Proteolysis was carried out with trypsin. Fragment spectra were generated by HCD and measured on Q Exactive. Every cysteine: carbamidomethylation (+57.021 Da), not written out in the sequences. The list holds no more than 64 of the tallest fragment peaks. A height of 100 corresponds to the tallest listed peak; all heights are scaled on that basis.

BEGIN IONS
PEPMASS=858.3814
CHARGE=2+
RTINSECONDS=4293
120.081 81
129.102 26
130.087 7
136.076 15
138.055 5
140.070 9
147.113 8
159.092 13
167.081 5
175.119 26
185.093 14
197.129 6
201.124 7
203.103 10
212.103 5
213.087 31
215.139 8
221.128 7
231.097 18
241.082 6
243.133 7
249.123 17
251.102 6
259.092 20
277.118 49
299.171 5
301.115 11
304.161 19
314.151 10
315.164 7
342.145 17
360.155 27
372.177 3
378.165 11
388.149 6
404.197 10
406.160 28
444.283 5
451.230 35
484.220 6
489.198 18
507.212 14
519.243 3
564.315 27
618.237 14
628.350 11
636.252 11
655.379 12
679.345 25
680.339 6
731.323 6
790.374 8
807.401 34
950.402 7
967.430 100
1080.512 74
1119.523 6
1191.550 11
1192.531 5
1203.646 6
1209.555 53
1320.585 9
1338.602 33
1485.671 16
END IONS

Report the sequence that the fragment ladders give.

Given a precursor m/z of 858.3814 and a charge of 2+, the neutral mass equals 1714.748 Da.

For the y series, read from the C-terminus and start from water plus a proton (19.018):
y1 175.119: +156.101 = R
y2 304.161: +129.042 = E
y3 451.230: +147.069 = F
y4 564.315: +113.085 = L/I
y5 679.345: +115.030 = D
y6 807.401: +128.056 = Q
y7 967.430: +160.029 = C(+57.02)
y8 1080.512: +113.082 = L/I
y9 1209.555: +129.043 = E
y10 1338.602: +129.047 = E
y11 1485.671: +147.069 = F
Intact peptide (MH+) less the final y ion: 230.08 = maybe E + T; order not shown

We read the b series from the N-terminus, starting from a proton (1.007):
b2 231.097: +230.090 = maybe E + T, or M + V; order not shown
b3 378.165: +147.068 = F
b4 507.212: +129.047 = E
b5 636.252: +129.040 = E

From these steps alone: [gap 230.090]FEELCQDLFER. L stands for leucine or isoleucine, which have the same mass.

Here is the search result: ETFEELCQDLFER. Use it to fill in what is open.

The gap of 230.090 is ET, calculated 230.090.
Its calculated mass is 1714.751 Da, and the precursor gives 1714.748.

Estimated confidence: confident, 99%
Matched peaks: y7 = 967.430, Imm-F = 120.081, y8 = 1080.512, y9 = 1209.555, FE internal = 277.118, y3 = 451.230, y6 = 807.401, y10 = 1338.602, b2-18 = 213.087, FEE internal = 406.160, b3-18 = 360.155, y4 = 564.315, y1 = 175.119, y5 = 679.345, EE internal = 259.092, y2 = 304.161, b4-18 = 489.198, b2 = 231.097, TF internal = 249.123, y11 = 1485.671, b4 = 507.212, b5-18 = 618.237, b3 = 378.165, y9-18 = 1191.550, b5 = 636.252, a2 = 203.103, y10-18 = 1320.585, EL-28 internal = 215.139, y6-17 = 790.374, y7-17 = 950.402, EL internal = 243.133, TF-28 internal = 221.128, b6-18 = 731.323, y7^2+ = 484.220, EE-18 internal = 241.082, FEE-18 internal = 388.149, y9-17 = 1192.531, FEEL internal = 519.243, EEL internal = 372.177